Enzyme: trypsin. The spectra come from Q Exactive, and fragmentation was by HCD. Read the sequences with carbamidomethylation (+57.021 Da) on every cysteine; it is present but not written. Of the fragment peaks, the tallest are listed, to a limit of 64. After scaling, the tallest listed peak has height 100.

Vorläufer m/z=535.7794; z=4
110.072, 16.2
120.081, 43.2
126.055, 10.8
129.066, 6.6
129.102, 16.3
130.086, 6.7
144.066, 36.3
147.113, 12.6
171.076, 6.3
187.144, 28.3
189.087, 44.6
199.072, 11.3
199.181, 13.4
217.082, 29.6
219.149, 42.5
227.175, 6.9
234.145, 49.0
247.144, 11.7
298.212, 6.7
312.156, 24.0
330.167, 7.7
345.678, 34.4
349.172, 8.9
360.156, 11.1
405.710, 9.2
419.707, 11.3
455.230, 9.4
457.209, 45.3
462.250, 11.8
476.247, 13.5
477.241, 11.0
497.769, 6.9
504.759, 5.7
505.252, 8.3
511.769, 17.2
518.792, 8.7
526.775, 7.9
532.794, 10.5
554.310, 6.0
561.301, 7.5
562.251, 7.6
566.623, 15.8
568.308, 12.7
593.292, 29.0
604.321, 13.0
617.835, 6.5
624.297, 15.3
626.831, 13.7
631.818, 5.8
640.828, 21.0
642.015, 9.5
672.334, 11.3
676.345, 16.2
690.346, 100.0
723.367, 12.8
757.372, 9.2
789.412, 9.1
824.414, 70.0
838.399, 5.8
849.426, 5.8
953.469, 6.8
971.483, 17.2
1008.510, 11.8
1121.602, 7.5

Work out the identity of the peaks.
ion	m/z
y1	147.113
y2	234.145
y3	349.172
y5	593.292
y6	690.346
y6^2	345.678
y7	789.412
y14^2	757.372
y14^3	505.252
y16^2	849.426
y16^3	566.623
y17^3	604.321
y18^3	642.015
b2	217.082
b3	330.167
b12^2	640.828
b13^2	676.345
y1-18	129.102
y1-17	130.086
y6-18	672.334
b2-18	199.072
b3-18	312.156
b12-18^2	631.818
a2	189.087
int LL-28	199.181
int LL	227.175
int LLA	298.212
int PFD	360.156
int PPFD	457.209
immonium H	110.072
immonium F	120.081

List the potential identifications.
DTLLALHQHGGHAVPPFDSK, 99%

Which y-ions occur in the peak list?
y1, y2, y3, y5, y6, y7, y14, y16, y17 and y18.

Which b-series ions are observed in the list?
b2, b3, b12 and b13.

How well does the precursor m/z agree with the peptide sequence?
The calculated m/z equals 535.7788; accordingly, the error equals +1.1 ppm.

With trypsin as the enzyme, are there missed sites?
No site was missed.